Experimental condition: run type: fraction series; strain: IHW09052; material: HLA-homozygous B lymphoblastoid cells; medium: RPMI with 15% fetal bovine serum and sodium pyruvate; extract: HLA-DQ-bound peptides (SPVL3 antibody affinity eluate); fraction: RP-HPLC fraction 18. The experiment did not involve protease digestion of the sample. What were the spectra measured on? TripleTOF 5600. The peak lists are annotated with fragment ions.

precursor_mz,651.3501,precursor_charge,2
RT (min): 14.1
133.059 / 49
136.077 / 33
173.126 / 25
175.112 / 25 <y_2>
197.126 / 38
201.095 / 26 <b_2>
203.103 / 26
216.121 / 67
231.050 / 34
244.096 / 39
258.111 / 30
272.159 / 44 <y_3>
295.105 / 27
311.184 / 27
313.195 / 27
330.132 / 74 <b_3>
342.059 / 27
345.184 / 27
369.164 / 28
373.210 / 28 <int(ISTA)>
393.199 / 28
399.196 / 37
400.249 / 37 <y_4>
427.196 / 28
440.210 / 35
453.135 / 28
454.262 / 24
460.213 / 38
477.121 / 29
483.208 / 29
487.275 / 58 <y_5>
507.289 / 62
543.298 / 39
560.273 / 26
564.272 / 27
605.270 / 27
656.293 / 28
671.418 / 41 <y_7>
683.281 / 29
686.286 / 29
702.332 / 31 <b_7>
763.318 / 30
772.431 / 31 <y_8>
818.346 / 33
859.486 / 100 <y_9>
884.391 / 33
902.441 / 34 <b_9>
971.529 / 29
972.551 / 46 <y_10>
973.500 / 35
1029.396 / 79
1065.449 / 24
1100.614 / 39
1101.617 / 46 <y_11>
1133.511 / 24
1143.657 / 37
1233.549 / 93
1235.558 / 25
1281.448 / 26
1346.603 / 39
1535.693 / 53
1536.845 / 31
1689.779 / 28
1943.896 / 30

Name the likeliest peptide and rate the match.
AEEISTAISKPVG
Chance of being right: 0.99
Other contenders: none in contention

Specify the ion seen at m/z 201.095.
It is b_2 at m/z 201.095: the first 2 residues (AE), charge 1+.